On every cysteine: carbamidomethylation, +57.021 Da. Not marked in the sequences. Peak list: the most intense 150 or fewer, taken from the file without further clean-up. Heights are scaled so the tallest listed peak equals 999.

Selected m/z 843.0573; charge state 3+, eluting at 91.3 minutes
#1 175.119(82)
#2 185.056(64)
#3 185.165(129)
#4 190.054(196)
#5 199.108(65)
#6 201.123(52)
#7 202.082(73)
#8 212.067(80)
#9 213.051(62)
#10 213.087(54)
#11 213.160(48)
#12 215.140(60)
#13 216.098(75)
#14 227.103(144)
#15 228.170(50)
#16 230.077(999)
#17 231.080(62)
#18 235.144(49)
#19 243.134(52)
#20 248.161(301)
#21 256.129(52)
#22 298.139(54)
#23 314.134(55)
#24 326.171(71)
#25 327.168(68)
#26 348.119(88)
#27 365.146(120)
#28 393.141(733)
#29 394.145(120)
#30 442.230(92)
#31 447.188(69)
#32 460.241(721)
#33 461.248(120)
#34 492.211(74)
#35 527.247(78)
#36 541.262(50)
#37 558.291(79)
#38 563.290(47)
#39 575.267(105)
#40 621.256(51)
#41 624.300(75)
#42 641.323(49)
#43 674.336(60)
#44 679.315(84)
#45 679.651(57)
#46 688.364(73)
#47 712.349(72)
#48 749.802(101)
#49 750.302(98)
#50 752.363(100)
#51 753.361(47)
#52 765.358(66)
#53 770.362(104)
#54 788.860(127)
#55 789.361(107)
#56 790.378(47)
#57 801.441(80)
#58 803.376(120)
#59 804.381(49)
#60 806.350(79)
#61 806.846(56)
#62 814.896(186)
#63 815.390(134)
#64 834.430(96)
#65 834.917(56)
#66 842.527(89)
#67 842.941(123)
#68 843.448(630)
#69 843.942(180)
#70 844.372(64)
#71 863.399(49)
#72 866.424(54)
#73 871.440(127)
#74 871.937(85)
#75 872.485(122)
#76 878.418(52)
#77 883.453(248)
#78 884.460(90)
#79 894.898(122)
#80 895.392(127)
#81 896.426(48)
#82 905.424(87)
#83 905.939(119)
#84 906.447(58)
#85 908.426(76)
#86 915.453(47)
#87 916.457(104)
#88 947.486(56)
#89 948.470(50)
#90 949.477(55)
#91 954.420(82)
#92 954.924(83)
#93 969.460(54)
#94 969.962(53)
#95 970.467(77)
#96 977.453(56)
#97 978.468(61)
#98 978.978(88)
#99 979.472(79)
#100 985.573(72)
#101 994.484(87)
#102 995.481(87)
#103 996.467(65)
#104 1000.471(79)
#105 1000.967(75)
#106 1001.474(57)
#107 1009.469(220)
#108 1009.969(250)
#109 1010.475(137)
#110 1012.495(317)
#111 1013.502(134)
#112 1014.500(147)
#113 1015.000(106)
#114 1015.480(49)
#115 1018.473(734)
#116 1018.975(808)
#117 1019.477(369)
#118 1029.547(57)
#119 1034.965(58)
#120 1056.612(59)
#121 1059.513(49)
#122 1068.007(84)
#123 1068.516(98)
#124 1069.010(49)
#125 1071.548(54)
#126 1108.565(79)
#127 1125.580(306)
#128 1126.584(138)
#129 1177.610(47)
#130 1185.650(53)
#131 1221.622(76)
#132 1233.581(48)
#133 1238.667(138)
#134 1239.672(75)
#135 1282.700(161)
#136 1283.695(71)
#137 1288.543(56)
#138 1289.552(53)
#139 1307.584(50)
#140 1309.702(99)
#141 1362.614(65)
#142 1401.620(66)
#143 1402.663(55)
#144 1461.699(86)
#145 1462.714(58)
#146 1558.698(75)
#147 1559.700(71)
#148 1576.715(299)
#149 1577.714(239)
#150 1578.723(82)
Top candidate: DNYVPEVSALDQEIIEVDPDTK and a potassium ion in place of a proton (+37.956 Da), position not fixed by the fragments
Confidence in the match: 90%
Runners-up: none close
Protein: Small ribosomal subunit protein eS17 (RPS17, P08708)
Organism: Homo sapiens
Precursor neutral mass: 2526.150 Da
Peak identities: 248.161 -> y2 | 460.241 -> y4 | 575.267 -> y5 | 674.336 -> y6 | 803.376 -> y7 | 916.457 -> y8 | 1029.547 -> y9 | 905.424 -> y16^2 | 1018.473 -> y18^2 | 1068.007 -> y19^2 | 712.349 -> y19^3 | 230.077 -> b2 | 393.141 -> b3 | 492.211 -> b4 | 442.230 -> y4-18 | 896.426 -> y16-18^2 | 1009.469 -> y18-18^2 | 1059.513 -> y19-17^2 | 212.067 -> b2-18 | 213.051 -> b2-17 | 202.082 -> a2 | 365.146 -> a3 | 199.108 -> internal PE-28 | 213.087 -> internal DP | 215.140 -> internal EI-28 | 227.103 -> internal PE | 243.134 -> internal EI | 314.134 -> internal PDT | 326.171 -> internal VPE | 231.080 -> b2 isotope | 394.145 -> b3 isotope | 461.248 -> y4 isotope | 804.381 -> y7 isotope | 1009.969 -> y18-18^2 isotope | 1010.475 -> y18-18^2 2nd isotope | 1018.975 -> y18^2 isotope | 1019.477 -> y18^2 2nd isotope | 1068.516 -> y19^2 isotope | 1069.010 -> y19^2 2nd isotope

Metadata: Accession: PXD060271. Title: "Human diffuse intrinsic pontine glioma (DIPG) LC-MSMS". organism=Homo sapiens. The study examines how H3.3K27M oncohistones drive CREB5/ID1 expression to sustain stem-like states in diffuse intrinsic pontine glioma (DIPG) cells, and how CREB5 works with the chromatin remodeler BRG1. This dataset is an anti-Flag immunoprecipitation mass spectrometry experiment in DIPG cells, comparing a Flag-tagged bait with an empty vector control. The proteins were cleaved with trypsin. Acquisition details: instrument Q Exactive HF, fragmentation HCD.